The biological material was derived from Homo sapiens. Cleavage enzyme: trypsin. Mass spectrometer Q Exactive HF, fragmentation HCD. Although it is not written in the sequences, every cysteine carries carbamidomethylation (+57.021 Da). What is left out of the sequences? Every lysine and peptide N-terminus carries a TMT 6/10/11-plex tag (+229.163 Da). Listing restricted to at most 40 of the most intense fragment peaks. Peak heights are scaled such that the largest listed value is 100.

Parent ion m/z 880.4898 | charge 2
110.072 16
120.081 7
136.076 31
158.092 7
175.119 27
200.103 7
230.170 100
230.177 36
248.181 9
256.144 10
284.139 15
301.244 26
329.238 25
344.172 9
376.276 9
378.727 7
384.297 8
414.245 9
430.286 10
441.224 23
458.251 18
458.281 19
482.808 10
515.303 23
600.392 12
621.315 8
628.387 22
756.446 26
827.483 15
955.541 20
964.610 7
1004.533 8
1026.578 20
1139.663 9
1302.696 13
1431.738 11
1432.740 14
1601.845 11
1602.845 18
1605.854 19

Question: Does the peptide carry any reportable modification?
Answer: No, there is none to report.

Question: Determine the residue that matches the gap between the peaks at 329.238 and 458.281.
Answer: It works out to 129.043, which fits glutamate (E) (residue mass 129.043).

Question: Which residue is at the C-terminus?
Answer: Residue: arginine (R).

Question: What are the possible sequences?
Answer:
1. VEGLQAQALYPWR	high

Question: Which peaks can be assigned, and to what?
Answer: 230.170 is tag ion | 136.076 is immonium Y | 175.119 is y1 | 756.446 is b5 | 301.244 is a1 | 329.238 is b1 | 441.224 is y3-NH3 | 515.303 is b3 | 628.387 is b4 | 1026.578 is b8 | 955.541 is b7 | 458.281 is b2 | 458.251 is y3 | 827.483 is b6 | 284.139 is int PW | 1432.740 is y12 isotope | 1302.696 is y11 | 600.392 is a4 | 1431.738 is y12 | 256.144 is int PW-CO | 430.286 is a2 | 1139.663 is b9 | 344.172 is y2-NH3 | 621.315 is y4 | 1004.533 is y8 | 158.092 is y1-NH3 | 200.103 is int QA